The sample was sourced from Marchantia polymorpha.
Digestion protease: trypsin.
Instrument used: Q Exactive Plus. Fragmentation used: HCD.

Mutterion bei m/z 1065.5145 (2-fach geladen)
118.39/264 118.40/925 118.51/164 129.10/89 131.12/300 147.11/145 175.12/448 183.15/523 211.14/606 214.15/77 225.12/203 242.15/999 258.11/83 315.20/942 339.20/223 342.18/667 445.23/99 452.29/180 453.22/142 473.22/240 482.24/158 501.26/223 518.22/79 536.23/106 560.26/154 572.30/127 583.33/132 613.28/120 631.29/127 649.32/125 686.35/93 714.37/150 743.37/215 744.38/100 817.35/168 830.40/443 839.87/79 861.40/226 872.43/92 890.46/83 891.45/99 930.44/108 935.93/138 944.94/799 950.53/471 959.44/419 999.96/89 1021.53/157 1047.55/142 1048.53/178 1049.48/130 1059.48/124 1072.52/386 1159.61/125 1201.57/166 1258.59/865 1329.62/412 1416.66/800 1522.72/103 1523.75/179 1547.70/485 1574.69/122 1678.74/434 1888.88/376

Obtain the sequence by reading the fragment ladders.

The 2+ precursor ion, m/z 1065.5145, has neutral mass 2129.014 Da.

y series, C-terminal residue first, counted from water plus a proton (19.018):
y1 147.11: +128.09 = K
y3 315.20: +168.09 = possibly A + P (order not shown)
y? 501.26: +186.06 = possibly W, or A + D, or E + G (order not shown)
y? 572.30: +71.04 = A
y? 686.35: +114.05 = N
y? 743.37: +57.02 = G
y? 830.40: +87.03 = S
y? 959.44: +129.04 = E
y? 1072.52: +113.08 = L/I
y? 1201.57: +129.05 = E
y? 1258.59: +57.02 = G
y? 1329.62: +71.03 = A
y? 1416.66: +87.04 = S
y? 1547.70: +131.04 = M
y? 1678.74: +131.04 = M
y? 1888.88: +210.14 = possibly L/I + P (order not shown)
Remainder from the last y ion to MH+: 241.14 = possibly L/I + Q (order not shown)

The b-ion series, read from the N-terminus, with a start of 1.007 (one proton):
b2 242.15: +241.14 = possibly L/I + Q (order not shown)
b3 339.20: +97.05 = P
b4 452.29: +113.09 = L/I
b5 583.33: +131.04 = M
b6 714.37: +131.04 = M
b8 872.43: +158.06 = possibly A + S, or G + T (order not shown)

From these steps alone: {241.14}PLMMSAGELESGNA{186.06}{168.09}K. I and L are not distinguished.

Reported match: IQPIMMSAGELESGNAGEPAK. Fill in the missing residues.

241.14 = IQ (calculated 241.143)
186.06 = GE (calculated 186.064)
168.09 = PA (calculated 168.090)
Total: 2129.013 Da calculated, 2129.014 Da from the precursor.

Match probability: 99%
Matched peaks: 147.11 = y1, 315.20 = y3, 501.26 = y5, 572.30 = y6, 686.35 = y7, 743.37 = y8, 830.40 = y9, 959.44 = y10, 1072.52 = y11, 1201.57 = y12, 1258.59 = y13, 1329.62 = y14, 1416.66 = y15, 1547.70 = y16, 1678.74 = y17, 839.87 = y17²⁺, 1888.88 = y19, 944.94 = y19²⁺, 242.15 = b2, 339.20 = b3, 452.29 = b4, 583.33 = b5, 714.37 = b6, 872.43 = b8, 129.10 = y1-H2O, 935.93 = y19-H2O²⁺, 999.96 = y20-H2O²⁺, 225.12 = b2-NH3, 214.15 = a2, 183.15 = PI-CO internal, 211.14 = PI internal, 258.11 = AGE internal, 342.18 = PIM internal, 473.22 = PIMM internal, 560.26 = PIMMS internal, 631.29 = PIMMSA internal